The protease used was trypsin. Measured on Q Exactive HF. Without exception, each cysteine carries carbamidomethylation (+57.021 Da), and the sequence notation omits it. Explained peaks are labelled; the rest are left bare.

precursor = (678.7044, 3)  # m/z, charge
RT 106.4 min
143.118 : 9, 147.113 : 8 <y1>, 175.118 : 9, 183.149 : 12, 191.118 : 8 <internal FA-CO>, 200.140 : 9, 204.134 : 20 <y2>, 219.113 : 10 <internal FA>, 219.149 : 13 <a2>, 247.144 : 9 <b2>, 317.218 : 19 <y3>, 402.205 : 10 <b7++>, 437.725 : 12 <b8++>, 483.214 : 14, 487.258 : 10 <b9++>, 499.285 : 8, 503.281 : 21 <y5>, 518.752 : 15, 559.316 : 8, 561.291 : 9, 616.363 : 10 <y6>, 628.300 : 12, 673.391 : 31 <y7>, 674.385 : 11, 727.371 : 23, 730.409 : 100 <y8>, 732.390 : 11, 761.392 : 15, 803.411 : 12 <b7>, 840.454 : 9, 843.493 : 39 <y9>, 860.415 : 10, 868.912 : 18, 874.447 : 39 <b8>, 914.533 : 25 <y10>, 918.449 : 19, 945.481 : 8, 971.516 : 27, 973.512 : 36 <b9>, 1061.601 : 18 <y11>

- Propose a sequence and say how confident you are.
  FVKNDQAAVFALGGLGEIGK
Estimated confidence: 0.99
Could also be: none close

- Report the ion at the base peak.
  m/z: 730.409 | Ion: y8 | Description: the last 8 residues (GGLGEIGK), charge 1+

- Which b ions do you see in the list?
  b2, b7, b8 and b9.